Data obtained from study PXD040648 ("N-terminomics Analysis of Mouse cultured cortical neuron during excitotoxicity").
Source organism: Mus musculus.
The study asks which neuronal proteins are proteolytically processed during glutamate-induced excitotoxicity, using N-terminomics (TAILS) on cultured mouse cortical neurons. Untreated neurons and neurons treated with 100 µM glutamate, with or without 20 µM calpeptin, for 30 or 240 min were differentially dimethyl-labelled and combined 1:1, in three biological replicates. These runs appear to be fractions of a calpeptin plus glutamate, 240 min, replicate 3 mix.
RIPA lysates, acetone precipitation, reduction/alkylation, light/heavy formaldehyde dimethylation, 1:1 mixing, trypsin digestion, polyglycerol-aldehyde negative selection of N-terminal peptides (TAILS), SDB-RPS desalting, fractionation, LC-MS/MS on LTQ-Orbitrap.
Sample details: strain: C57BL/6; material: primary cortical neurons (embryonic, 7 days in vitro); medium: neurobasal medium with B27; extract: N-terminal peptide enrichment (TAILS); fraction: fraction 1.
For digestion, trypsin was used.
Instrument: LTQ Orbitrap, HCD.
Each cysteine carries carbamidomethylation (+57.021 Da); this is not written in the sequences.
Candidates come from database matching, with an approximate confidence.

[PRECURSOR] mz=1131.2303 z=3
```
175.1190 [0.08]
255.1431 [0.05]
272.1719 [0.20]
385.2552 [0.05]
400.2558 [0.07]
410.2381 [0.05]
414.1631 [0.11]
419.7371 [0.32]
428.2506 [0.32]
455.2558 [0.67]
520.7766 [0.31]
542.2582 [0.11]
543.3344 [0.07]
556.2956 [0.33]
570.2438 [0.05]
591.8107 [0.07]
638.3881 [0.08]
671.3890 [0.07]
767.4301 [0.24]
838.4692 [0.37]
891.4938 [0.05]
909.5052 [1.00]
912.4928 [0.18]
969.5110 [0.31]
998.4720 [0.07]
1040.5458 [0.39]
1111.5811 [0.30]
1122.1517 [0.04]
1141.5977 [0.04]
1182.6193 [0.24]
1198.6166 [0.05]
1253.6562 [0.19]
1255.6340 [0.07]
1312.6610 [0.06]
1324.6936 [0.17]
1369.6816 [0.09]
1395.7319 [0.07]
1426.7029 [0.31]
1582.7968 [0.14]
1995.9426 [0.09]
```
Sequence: [Dimethyl]-AASK[Dimethyl]PIEAAM[Oxidation]AAAAAPGSGNGVGGGGGTAGPGSGAGTLPR - low
Peak identities: {"y1": 175.1190, "y2-NH3": 255.1431, "y2": 272.1719, "y3": 385.2552, "y12 2+": 520.7766, "y7": 671.3890, "y10": 912.4928, "y11": 969.5110, "y12": 1040.5458, "y13": 1141.5977, "y14": 1198.6166, "y15": 1255.6340, "y16": 1312.6610, "y17": 1369.6816, "y18": 1426.7029, "y20": 1582.7968}